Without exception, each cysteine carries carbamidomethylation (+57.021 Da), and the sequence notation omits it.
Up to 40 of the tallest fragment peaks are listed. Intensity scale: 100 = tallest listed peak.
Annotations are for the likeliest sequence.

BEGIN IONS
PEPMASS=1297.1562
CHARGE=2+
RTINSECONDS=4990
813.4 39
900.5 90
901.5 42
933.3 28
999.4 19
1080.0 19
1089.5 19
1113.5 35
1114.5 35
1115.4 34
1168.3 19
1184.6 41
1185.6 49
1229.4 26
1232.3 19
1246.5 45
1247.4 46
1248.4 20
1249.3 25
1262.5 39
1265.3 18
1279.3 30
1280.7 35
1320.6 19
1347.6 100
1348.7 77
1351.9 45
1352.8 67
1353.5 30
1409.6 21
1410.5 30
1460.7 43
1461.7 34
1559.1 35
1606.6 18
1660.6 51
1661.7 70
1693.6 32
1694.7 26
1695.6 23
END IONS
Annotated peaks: 813.4 y7; 900.5 y8; 999.4 y9; 1113.5 y10; 1184.6 y11; 1347.6 y12; 1460.7 y13; 1660.6 y15; 933.3 b8; 1246.5 b11; 1409.6 b12; 1693.6 b15; 1229.4 b11-NH3; 901.5 y8 M+1; 1348.7 y12 M+1; 1461.7 y13 M+1; 1694.7 b15 M+1
Top hit: NPDDYTQVSLIYANVSPDDILLK
Conf.: 0.90
Theoretical neutral mass: 2592.2959 Da
Share of listed intensity explained: 50%
Observed mass: 2592.298 Da

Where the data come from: Protease for the digest: trypsin. Fragmentation was carried out by CID. Low-resolution MS/MS; allow 0.5 m/z on fragment masses.